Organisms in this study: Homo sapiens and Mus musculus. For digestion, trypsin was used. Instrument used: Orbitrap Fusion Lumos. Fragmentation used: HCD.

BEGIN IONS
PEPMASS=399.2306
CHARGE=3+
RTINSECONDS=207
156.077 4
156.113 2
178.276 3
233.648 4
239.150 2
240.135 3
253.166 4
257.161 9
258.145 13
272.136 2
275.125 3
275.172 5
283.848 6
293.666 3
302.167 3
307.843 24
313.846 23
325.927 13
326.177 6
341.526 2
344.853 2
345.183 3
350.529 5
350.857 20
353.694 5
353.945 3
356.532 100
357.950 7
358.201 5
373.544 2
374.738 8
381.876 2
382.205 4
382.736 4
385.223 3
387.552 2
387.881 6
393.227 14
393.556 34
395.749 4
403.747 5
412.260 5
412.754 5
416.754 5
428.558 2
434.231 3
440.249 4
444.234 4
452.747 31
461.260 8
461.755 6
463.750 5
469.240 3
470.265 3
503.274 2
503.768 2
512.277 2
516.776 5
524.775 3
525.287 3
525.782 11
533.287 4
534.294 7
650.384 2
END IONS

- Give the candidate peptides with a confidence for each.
  LRSHRRDQK
Confidence in the match: confident, 99%

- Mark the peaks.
  253.166 is b2-NH3 | 257.161 is y2-H2O | 258.145 is y2-NH3 | 275.172 is y2 | 393.227 is parent-H2O+++ | 393.556 is parent-NH3+++ | 403.747 is b6++ | 452.747 is b7-NH3++ | 461.260 is b7++ | 463.750 is y7++ | 516.776 is b8-NH3++ | 525.287 is b8++ | 533.287 is y8-NH3++ | 650.384 is b5

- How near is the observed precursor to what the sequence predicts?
  A theoretical m/z of 399.2304 puts the error at +0.5 ppm.

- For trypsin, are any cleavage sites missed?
  After R2, R5 and R6; 3 in total.

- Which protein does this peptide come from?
  Small ribosomal subunit protein uS12 (RPS23, P62266, Homo sapiens), residues 13 to 21.

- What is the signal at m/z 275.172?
  Peak m/z 275.172 -> y2: the last 2 residues (QK), charge 1+.